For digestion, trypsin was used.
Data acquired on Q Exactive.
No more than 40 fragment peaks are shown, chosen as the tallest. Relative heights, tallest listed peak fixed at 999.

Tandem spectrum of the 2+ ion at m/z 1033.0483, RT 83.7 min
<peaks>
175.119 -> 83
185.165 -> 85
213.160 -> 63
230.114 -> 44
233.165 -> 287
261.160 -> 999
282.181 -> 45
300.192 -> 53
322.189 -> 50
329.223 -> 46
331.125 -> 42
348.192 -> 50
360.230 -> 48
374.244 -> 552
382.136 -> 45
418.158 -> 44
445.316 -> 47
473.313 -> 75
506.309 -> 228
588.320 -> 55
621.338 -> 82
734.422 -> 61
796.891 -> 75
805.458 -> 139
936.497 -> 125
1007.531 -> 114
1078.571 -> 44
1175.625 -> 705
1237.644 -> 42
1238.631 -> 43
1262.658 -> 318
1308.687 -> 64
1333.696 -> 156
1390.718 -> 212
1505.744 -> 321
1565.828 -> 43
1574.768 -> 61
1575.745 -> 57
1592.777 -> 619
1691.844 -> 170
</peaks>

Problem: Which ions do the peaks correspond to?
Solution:
175.119: y1
185.165: int IV-CO
213.160: int IV
233.165: a2
261.160: b2
282.181: int IVS-H2O
300.192: int IVS
322.189: y2
331.125: int SN(+0.98)GA
360.230: int FIV
374.244: b3
445.316: a4
473.313: b4
506.309: y4
588.320: y11++
621.338: y5
734.422: y6
796.891: y16++
805.458: y7
936.497: y8
1007.531: y9
1078.571: y10
1175.625: y11
1262.658: y12
1333.696: y13
1390.718: y14
1505.744: y15
1574.768: y16-H2O
1575.745: y16-NH3
1592.777: y16
1691.844: y17

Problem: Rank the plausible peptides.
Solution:
* LFIVSN(+0.98)GASPAAMALDALFR: 0.99